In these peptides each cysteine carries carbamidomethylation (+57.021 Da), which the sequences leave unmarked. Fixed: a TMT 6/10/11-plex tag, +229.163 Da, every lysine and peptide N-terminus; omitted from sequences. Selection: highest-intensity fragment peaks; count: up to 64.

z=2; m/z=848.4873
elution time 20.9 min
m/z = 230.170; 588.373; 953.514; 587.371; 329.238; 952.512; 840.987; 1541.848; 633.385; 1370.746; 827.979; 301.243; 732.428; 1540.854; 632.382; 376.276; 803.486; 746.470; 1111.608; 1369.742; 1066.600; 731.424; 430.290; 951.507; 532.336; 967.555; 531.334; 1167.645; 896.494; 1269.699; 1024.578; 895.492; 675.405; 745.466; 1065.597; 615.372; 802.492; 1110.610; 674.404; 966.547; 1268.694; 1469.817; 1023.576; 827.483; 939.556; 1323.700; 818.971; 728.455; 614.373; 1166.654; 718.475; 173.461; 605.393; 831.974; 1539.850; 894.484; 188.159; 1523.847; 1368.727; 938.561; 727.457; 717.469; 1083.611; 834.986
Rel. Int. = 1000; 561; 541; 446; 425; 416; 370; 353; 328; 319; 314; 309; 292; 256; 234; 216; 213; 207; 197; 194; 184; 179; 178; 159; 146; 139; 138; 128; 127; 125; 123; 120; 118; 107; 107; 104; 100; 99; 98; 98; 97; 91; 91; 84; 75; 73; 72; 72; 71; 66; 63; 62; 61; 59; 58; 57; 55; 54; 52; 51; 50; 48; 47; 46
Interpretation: VTTTIGYGSPNK, confident
PTMs: only the fixed ones
Molecular formula: C70[13C]8H128N16[15N]2O23
Precursor error: -0.5 ppm
Matched intensity: 34%
Bond coverage: 10 of 11
Observed mass: 1694.960 Da
Annotated peaks: cleaved tag = 230.170, a1 = 301.243, b1 = 329.238, y1 = 376.276, b2 = 430.290, b3 = 531.334, y3 = 587.371, b4-18 = 614.373, b4 = 632.382, y4 = 674.404, a5 = 717.469, b5-18 = 727.457, y5 = 731.424, b5 = 745.466, b6 = 802.492, y6 = 894.484, y7 = 951.507

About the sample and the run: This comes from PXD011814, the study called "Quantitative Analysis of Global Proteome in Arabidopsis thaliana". Material from Arabidopsis thaliana was analysed. The sample: material: seedling. Protease used: trypsin. The fragmentation method was HCD, and the measurements were made on Q Exactive.